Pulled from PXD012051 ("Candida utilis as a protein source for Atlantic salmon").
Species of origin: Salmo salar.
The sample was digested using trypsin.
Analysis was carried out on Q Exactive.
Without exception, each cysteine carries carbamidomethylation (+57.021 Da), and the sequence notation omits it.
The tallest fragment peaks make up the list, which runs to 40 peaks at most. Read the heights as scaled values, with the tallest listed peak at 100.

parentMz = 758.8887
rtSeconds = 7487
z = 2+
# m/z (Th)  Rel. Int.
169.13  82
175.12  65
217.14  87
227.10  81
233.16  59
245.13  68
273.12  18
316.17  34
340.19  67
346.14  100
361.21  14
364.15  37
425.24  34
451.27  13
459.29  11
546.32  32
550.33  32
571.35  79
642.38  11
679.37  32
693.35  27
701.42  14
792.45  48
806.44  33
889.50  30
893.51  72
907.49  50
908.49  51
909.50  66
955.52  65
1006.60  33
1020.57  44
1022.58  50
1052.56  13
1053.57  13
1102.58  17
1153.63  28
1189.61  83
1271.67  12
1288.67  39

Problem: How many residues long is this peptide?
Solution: Length: 12 residues.

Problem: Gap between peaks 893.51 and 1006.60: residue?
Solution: That is a gap of 113.09, so it matches leucine or isoleucine (L/I) (residue mass 113.08).

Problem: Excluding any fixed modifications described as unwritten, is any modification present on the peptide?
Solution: Yes. Mods: oxidation on M4.

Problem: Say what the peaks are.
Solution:
  175.12 y1
  346.14 b3-18
  364.15 b3
  451.27 y3
  550.33 y4
  679.37 y5
  792.45 y6
  893.51 y7
  1006.60 y8
  1153.63 y9

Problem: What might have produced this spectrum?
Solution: ESFM[Oxidation]LTIEVLYR (99%)